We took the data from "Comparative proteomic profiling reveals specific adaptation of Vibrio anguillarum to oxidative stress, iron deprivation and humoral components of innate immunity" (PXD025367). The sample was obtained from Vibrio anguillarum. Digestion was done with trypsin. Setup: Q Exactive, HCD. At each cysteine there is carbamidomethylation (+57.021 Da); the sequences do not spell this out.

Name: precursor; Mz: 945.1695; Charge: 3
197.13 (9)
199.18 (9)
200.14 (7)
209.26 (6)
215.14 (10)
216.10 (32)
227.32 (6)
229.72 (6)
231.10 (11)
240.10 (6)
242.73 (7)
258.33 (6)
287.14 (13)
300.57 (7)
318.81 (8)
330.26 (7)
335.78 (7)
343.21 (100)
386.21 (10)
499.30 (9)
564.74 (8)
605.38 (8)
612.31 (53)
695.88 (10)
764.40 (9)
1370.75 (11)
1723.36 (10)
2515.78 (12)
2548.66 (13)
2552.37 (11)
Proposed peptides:
  SQAVFHLGVTEADLNGATLAIIPGDPAR (0.60)
Measured neutral mass: 2832.487 Da
Ions assigned:
* 343.21 = y3
* 612.31 = y6
* 216.10 = b2
* 287.14 = b3
* 197.13 = internal TL-H2O
* 215.14 = internal TL
* 231.10 = internal TE